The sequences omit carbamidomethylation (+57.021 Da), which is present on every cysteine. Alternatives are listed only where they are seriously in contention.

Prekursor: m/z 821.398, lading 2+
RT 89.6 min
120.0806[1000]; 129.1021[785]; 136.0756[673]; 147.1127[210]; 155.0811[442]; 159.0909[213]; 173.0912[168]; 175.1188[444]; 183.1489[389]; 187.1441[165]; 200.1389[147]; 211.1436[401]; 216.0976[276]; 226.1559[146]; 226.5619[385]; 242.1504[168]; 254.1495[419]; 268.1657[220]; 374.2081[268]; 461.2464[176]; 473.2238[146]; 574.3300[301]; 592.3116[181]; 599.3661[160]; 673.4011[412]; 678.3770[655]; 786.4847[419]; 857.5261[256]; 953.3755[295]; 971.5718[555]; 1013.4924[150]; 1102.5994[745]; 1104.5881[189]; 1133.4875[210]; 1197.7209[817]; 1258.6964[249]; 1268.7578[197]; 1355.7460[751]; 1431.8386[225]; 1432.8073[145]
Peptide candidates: {"TNSWADYVIGM[+15.9949]IQK": "60%", "something unlisted": "40%"}
Ions assigned: y1-H2O = 129.1021; Y immonium = 136.0756; y1 = 147.1127; W immonium = 159.0909; b2 = 216.0976; y5 = 592.3116
Looks chimeric with: ATLPGVMNAIVLTANR/2 at m/z 820.96, with b2 = 173.0912; y1 = 175.1188; y4 = 461.2464; y5 = 574.3300; y6 = 673.4011; y7 = 786.4847; y8 = 857.5261; y10 = 1102.5994; y12 = 1258.6964; y13 = 1355.7460

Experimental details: The sample was taken from Fervidobacterium pennivorans DSM 9078. The sample: strain: DSM 9078; genome: CP003260. Digestion of the proteins employed trypsin. Source instrument: Orbitrap Exploris 480.